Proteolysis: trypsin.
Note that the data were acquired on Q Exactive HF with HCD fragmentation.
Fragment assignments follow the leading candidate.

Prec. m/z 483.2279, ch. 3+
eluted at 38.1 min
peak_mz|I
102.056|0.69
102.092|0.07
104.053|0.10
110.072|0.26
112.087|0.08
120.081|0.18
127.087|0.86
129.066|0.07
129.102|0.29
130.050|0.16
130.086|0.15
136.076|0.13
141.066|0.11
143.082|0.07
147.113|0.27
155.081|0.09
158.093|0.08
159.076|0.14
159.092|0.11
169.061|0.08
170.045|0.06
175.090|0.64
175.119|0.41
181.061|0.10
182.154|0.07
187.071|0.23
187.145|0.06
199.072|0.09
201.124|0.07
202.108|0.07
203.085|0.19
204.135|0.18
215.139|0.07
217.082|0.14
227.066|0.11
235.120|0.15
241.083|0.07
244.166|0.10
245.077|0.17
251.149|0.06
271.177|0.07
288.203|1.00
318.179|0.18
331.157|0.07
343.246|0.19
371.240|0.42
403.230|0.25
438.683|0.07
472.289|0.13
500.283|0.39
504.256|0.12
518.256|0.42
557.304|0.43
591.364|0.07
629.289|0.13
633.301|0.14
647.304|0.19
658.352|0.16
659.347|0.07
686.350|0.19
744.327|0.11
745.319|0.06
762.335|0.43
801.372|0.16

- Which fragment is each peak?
  imm E	102.056
imm R-NH3	112.087
y1-NH3	158.093
y1	175.119
y2-NH3	271.177
y2	288.203
a3	343.246
b3	371.240
y3	403.230
a4	472.289
b4	500.283
y4	518.256
b5	557.304
y5-H2O	629.289
y5	647.304
a6	658.352
b6	686.350
y6	762.335
b7	801.372

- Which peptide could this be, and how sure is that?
  RTIEGEDEDDLR
Match confidence: near certain

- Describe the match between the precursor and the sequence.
  Against the calculated m/z of 483.2268, the error is +2.2 ppm.

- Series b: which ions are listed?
  b3, b4, b5, b6 and b7.